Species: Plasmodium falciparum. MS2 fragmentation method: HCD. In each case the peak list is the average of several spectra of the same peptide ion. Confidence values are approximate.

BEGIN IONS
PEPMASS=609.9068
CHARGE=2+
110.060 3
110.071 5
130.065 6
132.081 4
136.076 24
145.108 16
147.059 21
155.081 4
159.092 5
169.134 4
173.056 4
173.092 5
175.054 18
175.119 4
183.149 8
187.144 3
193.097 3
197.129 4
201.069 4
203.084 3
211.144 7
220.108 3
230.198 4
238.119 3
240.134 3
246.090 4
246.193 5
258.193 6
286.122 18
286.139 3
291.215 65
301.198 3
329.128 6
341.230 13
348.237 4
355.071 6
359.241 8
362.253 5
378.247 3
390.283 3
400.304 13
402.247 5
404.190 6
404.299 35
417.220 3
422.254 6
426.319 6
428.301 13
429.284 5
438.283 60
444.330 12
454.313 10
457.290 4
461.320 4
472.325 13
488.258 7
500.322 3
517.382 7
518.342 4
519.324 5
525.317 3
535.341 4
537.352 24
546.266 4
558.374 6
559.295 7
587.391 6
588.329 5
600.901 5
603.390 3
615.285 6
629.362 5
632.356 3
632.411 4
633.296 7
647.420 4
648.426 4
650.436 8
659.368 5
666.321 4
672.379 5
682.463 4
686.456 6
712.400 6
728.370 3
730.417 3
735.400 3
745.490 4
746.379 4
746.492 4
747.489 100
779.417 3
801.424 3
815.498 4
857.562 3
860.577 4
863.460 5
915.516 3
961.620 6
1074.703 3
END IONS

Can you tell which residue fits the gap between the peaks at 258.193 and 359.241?
The distance between the peaks is 101.048, which fits the residue mass of threonine (T), 101.048.

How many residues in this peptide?
A total of 8 residues.

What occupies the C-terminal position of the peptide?
Lysine (K)

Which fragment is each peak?
y1 = 291.215 | y2 = 438.283 | y3 = 537.352 | y4 = 650.436 | y5 = 747.489 | y6 = 860.577 | y7 = 961.620 | b1 = 258.193 | b2 = 359.241 | b3 = 472.325 | b5 = 682.463 | b2-H2O = 341.230 | b3-H2O = 454.313 | a1 = 230.198 | a3 = 444.330 | precursor-H2O²⁺ = 600.901 | int IP-CO = 183.149 | int IP = 211.144 | cleaved tag = 145.108

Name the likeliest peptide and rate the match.
- (itraq4)-LTIPLVFK(itraq4) - 99%

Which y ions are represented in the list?
y1, y2, y3, y4, y5, y6 and y7.

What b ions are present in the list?
b1, b2, b3 and b5.